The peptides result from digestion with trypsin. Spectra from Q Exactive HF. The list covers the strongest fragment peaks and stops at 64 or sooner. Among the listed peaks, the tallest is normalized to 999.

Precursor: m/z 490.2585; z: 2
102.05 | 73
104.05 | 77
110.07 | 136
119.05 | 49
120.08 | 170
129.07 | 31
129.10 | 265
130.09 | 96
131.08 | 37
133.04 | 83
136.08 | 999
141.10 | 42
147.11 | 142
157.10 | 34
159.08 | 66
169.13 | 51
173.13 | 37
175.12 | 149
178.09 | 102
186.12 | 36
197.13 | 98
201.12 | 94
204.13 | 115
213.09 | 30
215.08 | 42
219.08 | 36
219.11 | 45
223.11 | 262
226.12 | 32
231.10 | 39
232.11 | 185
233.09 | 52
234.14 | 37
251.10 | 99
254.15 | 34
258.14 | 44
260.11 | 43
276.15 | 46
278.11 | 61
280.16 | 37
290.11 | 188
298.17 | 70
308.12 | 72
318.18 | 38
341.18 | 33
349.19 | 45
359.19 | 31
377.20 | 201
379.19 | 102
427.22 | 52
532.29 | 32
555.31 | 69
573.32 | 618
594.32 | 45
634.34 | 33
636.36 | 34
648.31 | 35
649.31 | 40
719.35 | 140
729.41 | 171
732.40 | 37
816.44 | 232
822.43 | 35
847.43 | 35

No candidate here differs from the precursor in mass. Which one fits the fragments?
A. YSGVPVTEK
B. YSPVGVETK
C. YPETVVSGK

Result: A, YSGVPVTEK. b and y ions matched in the spectrum: 8 for A, 5 for B and 3 for C.

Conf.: 0.99
Fragment ions:
  102.05 immonium E
  129.10 y_1-H2O
  130.09 y_1-NH3
  136.08 immonium Y
  147.11 y_1
  157.10 GV internal
  169.13 VP-CO internal
  173.13 VT-CO internal
  197.13 VP internal
  201.12 VT internal
  213.09 TE-H2O internal
  223.11 a_2
  231.10 TE internal
  233.09 b_2-H2O
  251.10 b_2
  254.15 GVP internal
  258.14 y_2-H2O
  276.15 y_2
  280.16 PVT-H2O internal
  290.11 b_3-H2O
  298.17 PVT internal
  308.12 b_3
  341.18 SGVP internal
  359.19 y_3-H2O
  377.20 y_3
  427.22 PVTE internal
  555.31 y_5-H2O
  573.32 y_5
  729.41 y_7
  816.44 y_8